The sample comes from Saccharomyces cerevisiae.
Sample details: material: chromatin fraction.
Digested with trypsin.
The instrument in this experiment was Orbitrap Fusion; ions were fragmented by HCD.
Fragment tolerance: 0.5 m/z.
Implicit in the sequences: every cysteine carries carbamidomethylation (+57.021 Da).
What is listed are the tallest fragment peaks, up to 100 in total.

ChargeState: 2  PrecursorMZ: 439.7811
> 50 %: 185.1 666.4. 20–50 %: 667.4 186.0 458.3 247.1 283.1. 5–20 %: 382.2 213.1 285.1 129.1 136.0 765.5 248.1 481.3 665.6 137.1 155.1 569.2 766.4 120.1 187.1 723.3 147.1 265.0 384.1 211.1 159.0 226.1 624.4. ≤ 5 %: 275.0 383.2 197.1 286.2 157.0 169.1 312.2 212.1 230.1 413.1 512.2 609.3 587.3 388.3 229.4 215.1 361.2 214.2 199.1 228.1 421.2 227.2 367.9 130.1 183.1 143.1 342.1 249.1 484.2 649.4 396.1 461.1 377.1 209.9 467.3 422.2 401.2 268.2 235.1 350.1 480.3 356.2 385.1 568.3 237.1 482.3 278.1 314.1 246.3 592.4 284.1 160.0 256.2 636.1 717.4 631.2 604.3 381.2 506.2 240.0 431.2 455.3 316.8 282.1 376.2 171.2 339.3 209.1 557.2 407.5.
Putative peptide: LVGQVVGAK[Label:13C(6)15N(2)]
Reliability: high
PTMs: a heavy SILAC label on K9
Molecular formula: C33[13C]6H71N9[15N]2O11
Share of listed intensity explained: 46%
Backbone bonds with an ion: 8 of 8
Organism: Saccharomyces cerevisiae
Stretches of unproven order: none
What each peak is:
| m/z | ion |
|---|---|
| 155.1 | y(1) |
| 185.1 | a(2) |
| 213.1 | b(2) |
| 226.1 | y(2) |
| 283.1 | y(3) |
| 382.2 | y(4) |
| 481.3 | y(5) |
| 482.3 | y(5) M+1 |
| 609.3 | y(6) |
| 666.4 | y(7) |
| 667.4 | y(7) M+1 |
| 765.5 | y(8) |
| 766.4 | y(8) M+1 |